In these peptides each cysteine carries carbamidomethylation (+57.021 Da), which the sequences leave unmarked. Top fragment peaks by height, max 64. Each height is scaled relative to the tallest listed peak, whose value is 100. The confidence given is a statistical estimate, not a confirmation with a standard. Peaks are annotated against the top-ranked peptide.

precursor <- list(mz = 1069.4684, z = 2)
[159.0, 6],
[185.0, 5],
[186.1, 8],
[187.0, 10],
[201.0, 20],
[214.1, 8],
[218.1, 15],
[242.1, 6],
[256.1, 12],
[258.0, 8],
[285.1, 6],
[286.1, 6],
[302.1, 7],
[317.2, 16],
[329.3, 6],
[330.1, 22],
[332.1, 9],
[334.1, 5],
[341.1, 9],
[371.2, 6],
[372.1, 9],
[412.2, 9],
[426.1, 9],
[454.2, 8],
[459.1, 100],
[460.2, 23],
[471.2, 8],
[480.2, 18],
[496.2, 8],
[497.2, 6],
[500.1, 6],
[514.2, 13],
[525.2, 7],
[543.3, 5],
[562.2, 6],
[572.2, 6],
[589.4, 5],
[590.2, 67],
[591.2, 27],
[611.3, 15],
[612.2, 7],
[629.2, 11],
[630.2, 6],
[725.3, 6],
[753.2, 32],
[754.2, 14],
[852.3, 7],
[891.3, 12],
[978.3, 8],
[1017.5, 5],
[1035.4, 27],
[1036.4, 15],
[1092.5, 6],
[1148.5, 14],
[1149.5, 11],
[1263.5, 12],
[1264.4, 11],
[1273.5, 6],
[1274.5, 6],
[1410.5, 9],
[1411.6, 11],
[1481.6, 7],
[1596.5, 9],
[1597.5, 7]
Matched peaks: y2 +TK[Label:13C(6)15N(2)] at 256.1, y3 +D at 371.2, y4 +E at 500.1, y5 +E at 629.2, y7 +FD at 891.3, y8 +S at 978.3, y9 +G at 1035.4, y10 +I at 1148.5, y11 +D at 1263.5, y12 +F at 1410.5, y14 +DA at 1596.5, b2 +GE at 187.0, b5 +VNA at 471.2, y9-H2O at 1017.5, b5-NH3 at 454.2, b6-NH3 at 525.2, a2 at 159.0, a3 at 258.0, a4 at 372.1, a6 at 514.2, y5+i at 630.2, y9+i at 1036.4, y10+i at 1149.5, y11+i at 1264.4, y14+i at 1597.5
Possible sequences: {"GEVNAADAFDIGSFDEEDTK[Label:13C(6)15N(2)]": 0.99}
Molecular formula: C84[13C]6H132N20[15N]2O38 | Mass error: +0.4 ppm | Explained intensity: 31% | Cleavages seen: 13 of 19 | Residues whose order the peaks leave open: G1-E2, V3-A5, D7-A8, F14-D15, T19-K20

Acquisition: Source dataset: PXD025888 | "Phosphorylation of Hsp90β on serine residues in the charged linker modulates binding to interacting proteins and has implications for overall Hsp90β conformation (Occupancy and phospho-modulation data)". In terms of species, the sample is from Homo sapiens. Instrument used: Orbitrap Fusion. Low-resolution MS/MS; allow 0.5 m/z on fragment masses.